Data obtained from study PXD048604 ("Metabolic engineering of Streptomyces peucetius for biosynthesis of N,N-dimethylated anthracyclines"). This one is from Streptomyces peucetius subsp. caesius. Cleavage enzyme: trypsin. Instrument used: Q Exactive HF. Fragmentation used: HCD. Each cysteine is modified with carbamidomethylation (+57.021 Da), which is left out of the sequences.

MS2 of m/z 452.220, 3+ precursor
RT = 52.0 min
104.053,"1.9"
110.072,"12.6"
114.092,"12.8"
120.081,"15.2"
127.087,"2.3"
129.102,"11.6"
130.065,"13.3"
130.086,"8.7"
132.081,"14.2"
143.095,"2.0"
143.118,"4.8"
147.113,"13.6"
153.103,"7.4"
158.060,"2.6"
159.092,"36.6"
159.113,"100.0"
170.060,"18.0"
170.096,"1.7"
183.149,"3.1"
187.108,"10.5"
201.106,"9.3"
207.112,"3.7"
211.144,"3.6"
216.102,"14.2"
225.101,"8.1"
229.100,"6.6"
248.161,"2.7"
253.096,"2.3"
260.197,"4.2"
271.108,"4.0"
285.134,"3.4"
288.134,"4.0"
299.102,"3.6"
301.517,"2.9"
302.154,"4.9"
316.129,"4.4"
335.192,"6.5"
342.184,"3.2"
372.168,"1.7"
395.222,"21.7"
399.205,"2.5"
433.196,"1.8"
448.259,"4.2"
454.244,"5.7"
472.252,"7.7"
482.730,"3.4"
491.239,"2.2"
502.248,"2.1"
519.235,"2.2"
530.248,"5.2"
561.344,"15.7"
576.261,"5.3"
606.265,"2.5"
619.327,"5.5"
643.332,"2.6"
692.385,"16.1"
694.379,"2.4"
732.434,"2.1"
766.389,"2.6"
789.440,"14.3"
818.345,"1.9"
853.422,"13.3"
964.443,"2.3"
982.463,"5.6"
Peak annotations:
- y1 +K, 147.113
- y2 +T, 248.161
- y3 +S, 335.192
- y4 +H, 472.252
- y5 +F, 619.327
- y6 +F, 766.389
- y7 +S, 853.422
- y8 +E, 982.463
- b2 +SV, 187.108
- y1-H2O, 129.102
- y1-NH3, 130.086
- y4-H2O, 454.244
- y8-H2O²⁺, 482.730
- y9-NH3²⁺, 576.261
- a2, 159.113
- HS internal, 225.101
- FH internal, 285.134
- WE-CO internal, 288.134
- WE internal, 316.129
- FHS internal, 372.168
- SFFH internal, 519.235
- imm. H, 110.072
- imm. F, 120.081
Match: SVWESFFHSTK
Confidence: 99%
Modified residues: none
Intensity explained: 47%
Bonds covered: 9 of 10
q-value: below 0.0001
Measured neutral mass: 1353.638 Da
Residues the ladder does not order: S1-V2
Probable co-eluting peptide: IPMLGMIK, charge 2, m/z 451.77; its peaks: b2 211.144, y2 260.197, b3 342.184, y4 448.259, y5 561.344, b6 643.332, y6 692.385, y7 789.440